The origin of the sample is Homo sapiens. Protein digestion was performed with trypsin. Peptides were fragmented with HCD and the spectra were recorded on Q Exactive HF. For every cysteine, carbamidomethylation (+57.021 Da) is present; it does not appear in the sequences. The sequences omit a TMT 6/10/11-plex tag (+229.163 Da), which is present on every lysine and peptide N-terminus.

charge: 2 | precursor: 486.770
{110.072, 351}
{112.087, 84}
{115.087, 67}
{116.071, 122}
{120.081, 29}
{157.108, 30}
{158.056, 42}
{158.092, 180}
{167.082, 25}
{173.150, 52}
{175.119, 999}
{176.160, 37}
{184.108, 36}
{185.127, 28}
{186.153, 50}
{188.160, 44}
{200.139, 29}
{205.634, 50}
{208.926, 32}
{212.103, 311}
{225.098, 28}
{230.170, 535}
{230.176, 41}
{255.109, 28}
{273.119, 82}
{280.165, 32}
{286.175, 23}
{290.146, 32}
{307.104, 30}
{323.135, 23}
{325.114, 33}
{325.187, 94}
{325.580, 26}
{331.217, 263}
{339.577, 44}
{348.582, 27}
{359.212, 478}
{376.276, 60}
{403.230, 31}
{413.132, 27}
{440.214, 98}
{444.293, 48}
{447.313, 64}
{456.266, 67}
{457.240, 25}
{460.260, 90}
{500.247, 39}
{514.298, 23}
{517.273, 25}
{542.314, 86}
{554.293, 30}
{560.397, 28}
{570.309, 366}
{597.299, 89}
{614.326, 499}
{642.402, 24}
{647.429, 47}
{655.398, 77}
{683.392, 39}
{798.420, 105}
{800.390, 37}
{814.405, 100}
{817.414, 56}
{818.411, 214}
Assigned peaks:
ion	m/z
y1+	175.12
whole tag	230.17
y6+	614.33
b1+	359.21
a1+	331.22
y1-NH3+	158.09
b6+	798.42
internal VPGA	325.19
y6-NH3+	597.30
R-NH3 immonium	112.09
y2-NH3+	273.12
a5+	655.40
b5+	683.39
y2+	290.15
y1-H2O+	157.11
Assignment: EVPGADR
P(correct): 0.25
Not ruled out: EGLPGDR (prob. 0.05)
Observed mass: 971.525 Da